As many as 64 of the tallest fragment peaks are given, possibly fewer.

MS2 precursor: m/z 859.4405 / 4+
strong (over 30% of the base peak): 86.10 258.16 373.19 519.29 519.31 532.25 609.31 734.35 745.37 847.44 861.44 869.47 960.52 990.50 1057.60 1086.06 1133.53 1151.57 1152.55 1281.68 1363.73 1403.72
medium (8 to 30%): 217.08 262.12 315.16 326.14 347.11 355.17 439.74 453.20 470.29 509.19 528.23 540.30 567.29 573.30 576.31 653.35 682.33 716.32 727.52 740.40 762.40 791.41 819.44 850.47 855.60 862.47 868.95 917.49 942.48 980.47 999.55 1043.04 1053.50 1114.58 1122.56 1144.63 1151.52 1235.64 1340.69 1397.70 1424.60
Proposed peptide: ESPVHTTINDGLSSLFNIIDHSPVVQDPFQK - very likely
Formula: C153H236N40O50
Error: +5.1 ppm
Explained intensity: 33%
Source protein: Microtubule cross-linking factor 1 (MTCL1, Q9Y4B5)
Order not fixed by the main ion series: E1-G11, S13-L15, N17-D20, H21-P23, V25-D27, P28-K31
Fragment annotation: 519.29 y4+, 861.44 y7+ +VQD, 960.52 y8+ +V, 1281.68 y11+ +HSP, 868.95 y15++, 942.48 y16++ +F, 1086.06 y19++ +SSL, 1151.52 b11+, 990.50 y17-NH3++, 532.25 b5-H2O+, 734.35 b7-H2O+, 847.44 b8-H2O+, 1133.53 b11-H2O+, 86.10 immonium L/I

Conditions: Organism: Homo sapiens. The proteins were cleaved with trypsin. Which instrument? TripleTOF 5600.